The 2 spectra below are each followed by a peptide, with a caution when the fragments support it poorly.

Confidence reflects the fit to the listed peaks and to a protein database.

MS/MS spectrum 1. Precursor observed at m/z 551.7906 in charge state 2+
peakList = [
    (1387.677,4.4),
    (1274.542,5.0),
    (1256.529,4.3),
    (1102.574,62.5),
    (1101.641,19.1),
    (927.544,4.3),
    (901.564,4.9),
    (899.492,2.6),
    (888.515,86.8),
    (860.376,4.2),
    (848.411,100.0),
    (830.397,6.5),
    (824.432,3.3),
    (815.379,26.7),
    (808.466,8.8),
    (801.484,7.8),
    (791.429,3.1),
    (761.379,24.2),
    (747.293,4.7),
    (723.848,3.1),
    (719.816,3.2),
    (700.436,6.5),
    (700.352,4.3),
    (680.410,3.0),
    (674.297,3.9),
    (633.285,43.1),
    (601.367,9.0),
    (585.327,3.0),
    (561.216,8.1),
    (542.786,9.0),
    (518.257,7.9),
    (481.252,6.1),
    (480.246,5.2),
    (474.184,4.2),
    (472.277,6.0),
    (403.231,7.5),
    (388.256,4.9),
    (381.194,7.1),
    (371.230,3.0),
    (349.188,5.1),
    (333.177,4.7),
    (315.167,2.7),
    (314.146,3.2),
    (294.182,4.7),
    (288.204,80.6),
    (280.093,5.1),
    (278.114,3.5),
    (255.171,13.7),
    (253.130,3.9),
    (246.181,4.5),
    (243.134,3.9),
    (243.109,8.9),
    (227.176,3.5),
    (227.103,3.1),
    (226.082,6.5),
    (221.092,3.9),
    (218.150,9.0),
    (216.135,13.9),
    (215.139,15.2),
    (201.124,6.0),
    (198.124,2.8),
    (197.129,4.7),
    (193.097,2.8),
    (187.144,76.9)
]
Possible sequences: {"(+27.99)-IISKDDDLR": "likely, 65%", "something unlisted": "unlikely, 35%"}
Fragment assignments: SK-H2O internal at 198.124, IS internal at 201.124, SK internal at 216.135, a2+ at 227.176, b2+ at 255.171, y2+ at 288.204, y6++ at 381.194, y3+ at 403.231, KDDD internal at 474.184, y8++ at 481.252, y4+ at 518.257, prec-H2O++ at 542.786, b5+ at 585.327, y5+ at 633.285, b6+ at 700.352, y6+ at 761.379, b7+ at 815.379, y7-H2O+ at 830.397, y7+ at 848.411, prec+ at 1102.574

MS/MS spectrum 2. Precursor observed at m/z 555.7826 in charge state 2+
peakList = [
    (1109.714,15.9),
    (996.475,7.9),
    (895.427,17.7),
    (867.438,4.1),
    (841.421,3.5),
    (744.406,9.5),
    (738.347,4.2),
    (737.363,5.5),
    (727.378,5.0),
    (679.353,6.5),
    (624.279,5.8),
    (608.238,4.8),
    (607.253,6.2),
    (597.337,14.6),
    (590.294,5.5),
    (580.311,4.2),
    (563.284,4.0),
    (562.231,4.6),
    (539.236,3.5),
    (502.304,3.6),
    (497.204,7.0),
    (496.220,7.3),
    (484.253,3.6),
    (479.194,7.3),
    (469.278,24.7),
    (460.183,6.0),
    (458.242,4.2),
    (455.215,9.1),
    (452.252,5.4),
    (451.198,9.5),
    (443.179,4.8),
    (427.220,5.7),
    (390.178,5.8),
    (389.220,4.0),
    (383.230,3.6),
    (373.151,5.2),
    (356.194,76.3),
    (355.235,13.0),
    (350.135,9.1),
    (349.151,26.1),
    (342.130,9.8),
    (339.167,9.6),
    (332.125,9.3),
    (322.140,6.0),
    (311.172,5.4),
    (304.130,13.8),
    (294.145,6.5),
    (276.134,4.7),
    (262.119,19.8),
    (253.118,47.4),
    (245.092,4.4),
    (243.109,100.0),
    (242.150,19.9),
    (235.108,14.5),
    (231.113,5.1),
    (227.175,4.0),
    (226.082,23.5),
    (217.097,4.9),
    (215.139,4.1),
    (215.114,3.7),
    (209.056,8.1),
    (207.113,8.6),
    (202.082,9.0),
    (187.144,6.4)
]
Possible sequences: {"NQILQFNSF": "confident, 99%"}
Fragment assignments: NS internal at 202.082, a2+ at 215.114, b2-NH3+ at 226.082, IL internal at 227.175, y2-H2O+ at 235.108, QI internal at 242.150, b2+ at 243.109, y2+ at 253.118, FN internal at 262.119, QF internal at 276.134, b3-NH3+ at 339.167, y3-H2O+ at 349.151, y3-NH3+ at 350.135, QIL internal at 355.235, b3+ at 356.194, LQF internal at 389.220, QFN internal at 390.178, b4-NH3+ at 452.252, b4+ at 469.278, y4-H2O+ at 496.220, y4-NH3+ at 497.204, ILQF internal at 502.304, b5-NH3+ at 580.311, b5+ at 597.337, y5-H2O+ at 624.279, b6-NH3+ at 727.378, y6-H2O+ at 737.363, y6-NH3+ at 738.347, b6+ at 744.406, b7-NH3+ at 841.421

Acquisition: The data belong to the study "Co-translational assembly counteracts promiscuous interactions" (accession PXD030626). In terms of species, the sample is from Saccharomyces cerevisiae. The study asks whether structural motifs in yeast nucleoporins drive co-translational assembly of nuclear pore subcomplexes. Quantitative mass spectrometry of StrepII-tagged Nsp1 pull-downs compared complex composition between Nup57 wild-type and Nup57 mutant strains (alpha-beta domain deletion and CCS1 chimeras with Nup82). Strep-Tactin affinity pull-down eluates reduced (TCEP), alkylated (IAA), S-trap tryptic digestion, OASIS desalting; nano-LC C18 (50 cm) 90 min gradient, data-dependent HCD on Orbitrap Fusion Lumos. Proteolysis was carried out with trypsin. Analysis was carried out on Orbitrap Fusion Lumos. Note that fragments of known charge are reported as if singly charged.